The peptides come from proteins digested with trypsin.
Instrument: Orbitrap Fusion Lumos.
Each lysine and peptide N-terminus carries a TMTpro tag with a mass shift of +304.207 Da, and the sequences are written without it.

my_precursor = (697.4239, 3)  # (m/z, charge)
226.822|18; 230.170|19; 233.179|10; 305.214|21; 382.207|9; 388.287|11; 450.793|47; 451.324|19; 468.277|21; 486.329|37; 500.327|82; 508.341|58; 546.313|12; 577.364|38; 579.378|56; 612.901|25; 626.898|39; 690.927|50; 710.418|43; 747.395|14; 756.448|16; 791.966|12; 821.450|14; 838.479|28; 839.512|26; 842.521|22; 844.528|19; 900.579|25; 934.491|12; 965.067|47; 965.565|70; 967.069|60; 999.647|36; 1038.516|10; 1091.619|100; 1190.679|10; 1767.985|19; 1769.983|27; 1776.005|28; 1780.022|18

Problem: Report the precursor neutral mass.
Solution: Using (m/z − 1.00728) × 3, the mass is 2089.250 Da.

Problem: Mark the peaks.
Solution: 451.324 -> y1 +K; 508.341 -> y2 +G; 579.378 -> y3 +A; 710.418 -> y4 +M; 838.479 -> y5 +Q; 1091.619 -> y8 +PGV; 546.313 -> y8 2+; 1190.679 -> y9 +V; 468.277 -> b1 +Y; 900.579 -> b2 +K; 450.793 -> b2 2+; 999.647 -> b3 +V; 500.327 -> b3 2+; 577.364 -> b5 2+ +PG; 626.898 -> b6 2+ +V; 690.927 -> b7 2+ +Q; 756.448 -> b8 2+ +M; 791.966 -> b9 2+ +A; 821.450 -> y5-NH3; 382.207 -> internal PGVQ; 305.214 -> cleaved tag

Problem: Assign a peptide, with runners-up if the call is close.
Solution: YKVPGVQMAGK, confident, 99%

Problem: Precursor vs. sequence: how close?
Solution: We calculate m/z 697.4253, so the error is -2.0 ppm.

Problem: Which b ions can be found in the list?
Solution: b1, b2, b3, b5, b6, b7, b8 and b9.